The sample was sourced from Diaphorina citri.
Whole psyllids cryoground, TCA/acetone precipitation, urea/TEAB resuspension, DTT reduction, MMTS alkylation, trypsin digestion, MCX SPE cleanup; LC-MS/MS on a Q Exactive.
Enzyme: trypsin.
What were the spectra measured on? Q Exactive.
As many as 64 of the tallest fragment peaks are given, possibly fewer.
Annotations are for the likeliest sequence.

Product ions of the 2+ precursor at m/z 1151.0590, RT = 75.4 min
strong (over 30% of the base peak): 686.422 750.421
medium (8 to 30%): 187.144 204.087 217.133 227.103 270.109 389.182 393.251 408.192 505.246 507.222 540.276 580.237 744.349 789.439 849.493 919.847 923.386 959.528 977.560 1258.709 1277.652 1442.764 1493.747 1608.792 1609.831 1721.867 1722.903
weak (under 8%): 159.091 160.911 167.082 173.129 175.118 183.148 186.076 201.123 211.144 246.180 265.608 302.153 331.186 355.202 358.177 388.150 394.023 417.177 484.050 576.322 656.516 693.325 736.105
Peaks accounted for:
m/z 246.180: y2
m/z 393.251: y3
m/z 540.276: y4
m/z 750.421: y6
m/z 849.493: y7
m/z 977.560: y8
m/z 1493.747: y13
m/z 1608.792: y14
m/z 1721.867: y15
m/z 270.109: b3
m/z 417.177: b4
m/z 580.237: b5
m/z 693.325: b6
m/z 923.386: b8
m/z 686.422: y6-CH4SO
m/z 389.182: a4
m/z 183.148: internal PL-CO
m/z 211.144: internal PL
m/z 358.177: internal PLM[Oxidation]
m/z 408.192: internal PFY
m/z 505.246: internal PLM[Oxidation]F
Candidates, best first:
1. DGPFYLDDTNSVQVPLM[Oxidation]FVK (prob. 99%)
Modifications: oxidation on M17
Calculated mass: 2300.1035 Da
Bonds covered: 12 of 19
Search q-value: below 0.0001
Observed mass: 2300.103 Da
Stretches of unproven order: D1-P3, T9-V12, P15-L16, V19-K20